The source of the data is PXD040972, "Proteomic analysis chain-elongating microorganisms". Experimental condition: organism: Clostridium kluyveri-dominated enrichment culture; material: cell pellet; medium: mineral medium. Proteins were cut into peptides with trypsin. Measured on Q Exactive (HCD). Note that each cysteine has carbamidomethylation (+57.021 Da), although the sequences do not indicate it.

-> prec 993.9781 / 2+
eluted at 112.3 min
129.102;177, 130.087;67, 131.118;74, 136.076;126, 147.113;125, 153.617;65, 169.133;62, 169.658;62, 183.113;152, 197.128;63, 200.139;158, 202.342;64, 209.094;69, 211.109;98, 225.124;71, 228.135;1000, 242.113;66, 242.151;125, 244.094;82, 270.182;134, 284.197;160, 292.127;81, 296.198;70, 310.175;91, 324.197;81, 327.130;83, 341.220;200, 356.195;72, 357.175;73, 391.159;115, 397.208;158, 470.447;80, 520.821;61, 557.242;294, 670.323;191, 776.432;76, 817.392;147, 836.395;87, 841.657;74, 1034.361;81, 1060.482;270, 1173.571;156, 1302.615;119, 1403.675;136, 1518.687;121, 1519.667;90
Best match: INLQDTELNEFLCSYK (99%)
Mods: only the fixed ones
Formula: C87H135N21O30S
Calculated monoisotopic mass: 1985.9404 Da
Mass error: +0.6 ppm
Share of listed intensity explained: 66%
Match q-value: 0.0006
Order taken from the database: I1-N2, N9-E10
Explained peaks: 147.113 y1; 310.175 y2; 397.208 y3; 557.242 y4; 670.323 y5; 817.392 y6; 1060.482 y8; 1173.571 y9; 1302.615 y10; 1403.675 y11; 1518.687 y12; 228.135 b2; 341.220 b3; 129.102 y1-H2O; 130.087 y1-NH3; 211.109 b2-NH3; 324.197 b3-NH3; 200.139 a2; 242.151 int. LQ; 244.094 int. QD; 356.195 int. NLQ; 136.076 immonium Y